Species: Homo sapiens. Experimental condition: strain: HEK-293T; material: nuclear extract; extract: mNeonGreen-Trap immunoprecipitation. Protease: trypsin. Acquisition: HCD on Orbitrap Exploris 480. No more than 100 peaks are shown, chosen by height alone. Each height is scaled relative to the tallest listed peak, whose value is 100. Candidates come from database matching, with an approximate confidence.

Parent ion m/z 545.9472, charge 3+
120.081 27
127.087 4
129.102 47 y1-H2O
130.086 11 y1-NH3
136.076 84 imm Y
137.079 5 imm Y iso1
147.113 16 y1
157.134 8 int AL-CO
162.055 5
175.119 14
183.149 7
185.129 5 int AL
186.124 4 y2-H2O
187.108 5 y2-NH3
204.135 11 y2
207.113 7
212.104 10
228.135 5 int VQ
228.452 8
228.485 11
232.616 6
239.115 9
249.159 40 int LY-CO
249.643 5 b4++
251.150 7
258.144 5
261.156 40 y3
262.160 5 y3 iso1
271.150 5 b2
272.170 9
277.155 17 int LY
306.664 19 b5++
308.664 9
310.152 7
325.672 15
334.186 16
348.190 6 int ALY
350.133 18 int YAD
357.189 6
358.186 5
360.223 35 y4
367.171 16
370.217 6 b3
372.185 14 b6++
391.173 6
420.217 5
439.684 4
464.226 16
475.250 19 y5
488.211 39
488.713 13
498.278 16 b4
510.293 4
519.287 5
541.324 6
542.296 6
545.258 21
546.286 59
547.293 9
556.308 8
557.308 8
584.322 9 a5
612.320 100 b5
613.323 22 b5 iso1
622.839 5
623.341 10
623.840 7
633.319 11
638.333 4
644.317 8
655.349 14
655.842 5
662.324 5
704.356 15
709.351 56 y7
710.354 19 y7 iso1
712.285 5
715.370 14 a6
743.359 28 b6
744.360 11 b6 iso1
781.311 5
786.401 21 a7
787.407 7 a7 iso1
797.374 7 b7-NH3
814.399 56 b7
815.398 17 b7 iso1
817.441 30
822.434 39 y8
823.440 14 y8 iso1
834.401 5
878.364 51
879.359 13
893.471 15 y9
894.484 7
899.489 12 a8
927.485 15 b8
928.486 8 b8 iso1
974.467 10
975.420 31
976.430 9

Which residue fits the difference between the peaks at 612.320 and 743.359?
gap=131.039; residue=methionine (M); residue mass=131.040

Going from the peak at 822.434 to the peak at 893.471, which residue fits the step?
The two peaks differ by 71.037; this matches alanine (A), residue mass 71.037.

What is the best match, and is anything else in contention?
- NRVQNMALYADVGGK (confidence 99%)